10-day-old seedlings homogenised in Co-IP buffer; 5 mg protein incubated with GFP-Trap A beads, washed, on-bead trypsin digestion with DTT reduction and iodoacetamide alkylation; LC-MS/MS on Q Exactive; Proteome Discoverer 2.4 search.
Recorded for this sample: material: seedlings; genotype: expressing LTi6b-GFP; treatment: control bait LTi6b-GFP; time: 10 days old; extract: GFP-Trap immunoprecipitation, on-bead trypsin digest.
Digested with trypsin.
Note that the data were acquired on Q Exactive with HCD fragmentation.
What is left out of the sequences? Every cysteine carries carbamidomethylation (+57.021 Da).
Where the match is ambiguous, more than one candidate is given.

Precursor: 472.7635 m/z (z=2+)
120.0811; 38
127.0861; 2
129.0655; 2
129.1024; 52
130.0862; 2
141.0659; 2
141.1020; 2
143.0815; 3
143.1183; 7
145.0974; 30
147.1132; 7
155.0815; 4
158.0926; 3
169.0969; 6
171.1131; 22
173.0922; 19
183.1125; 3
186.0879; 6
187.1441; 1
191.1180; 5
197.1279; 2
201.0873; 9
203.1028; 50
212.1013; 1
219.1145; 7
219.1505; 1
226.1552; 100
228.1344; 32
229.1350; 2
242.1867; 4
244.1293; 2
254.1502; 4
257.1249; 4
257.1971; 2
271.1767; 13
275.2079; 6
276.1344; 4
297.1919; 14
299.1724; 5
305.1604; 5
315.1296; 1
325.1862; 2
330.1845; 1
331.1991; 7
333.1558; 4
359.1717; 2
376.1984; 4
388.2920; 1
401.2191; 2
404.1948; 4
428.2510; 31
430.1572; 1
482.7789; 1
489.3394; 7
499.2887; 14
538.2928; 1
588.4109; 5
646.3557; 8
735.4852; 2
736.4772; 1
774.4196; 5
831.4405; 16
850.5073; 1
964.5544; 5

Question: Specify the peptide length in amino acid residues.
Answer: It has 10 residues.

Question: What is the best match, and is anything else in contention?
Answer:
1. LGGAFAPKPS (very strong)

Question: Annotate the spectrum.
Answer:
  203.10 y2 +PS
  331.20 y3 +K
  428.25 y4 +P
  499.29 y5 +A
  646.36 y6 +F
  774.42 y8 +GA
  831.44 y9 +G
  171.11 b2 +LG
  228.13 b3 +G
  299.17 b4 +A
  143.12 a2
  271.18 a4
  186.09 int. GGA
  276.13 int. GAF
  297.19 int. APK
  333.16 int. GGAF
  120.08 F immonium
  229.14 b3 iso1

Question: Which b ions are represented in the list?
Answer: b2, b3 and b4.

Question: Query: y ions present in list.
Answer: y2, y3, y4, y5, y6, y8 and y9.

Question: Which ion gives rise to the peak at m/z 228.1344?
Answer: m/z 228.1344: b3, the first 3 residues (LGG), charge 1+.